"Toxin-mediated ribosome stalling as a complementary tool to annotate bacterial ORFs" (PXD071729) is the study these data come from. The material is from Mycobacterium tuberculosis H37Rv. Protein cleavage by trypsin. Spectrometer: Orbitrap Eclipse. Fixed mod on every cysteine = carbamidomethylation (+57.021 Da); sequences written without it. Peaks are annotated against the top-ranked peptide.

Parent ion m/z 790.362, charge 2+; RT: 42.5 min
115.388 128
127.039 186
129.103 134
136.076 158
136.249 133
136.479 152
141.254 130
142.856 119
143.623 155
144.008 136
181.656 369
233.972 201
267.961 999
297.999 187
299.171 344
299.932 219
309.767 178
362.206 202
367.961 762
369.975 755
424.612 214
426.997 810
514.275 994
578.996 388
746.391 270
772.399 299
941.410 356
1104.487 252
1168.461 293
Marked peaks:
136.076,imm(Y)
299.171,b3
514.275,y4
941.410,y8-64
1168.461,y9
Top candidate: VAQLYM(ox)DNDPQNR (90%)
PTMs: oxidation on M6
Molecular formula: C65H102N20O24S
Monoisotopic mass: 1578.7097 Da
Explained intensity: 23%
Backbone bonds with an ion: 3 of 12
Organism: Mycobacterium tuberculosis
Measured neutral mass: 1578.709 Da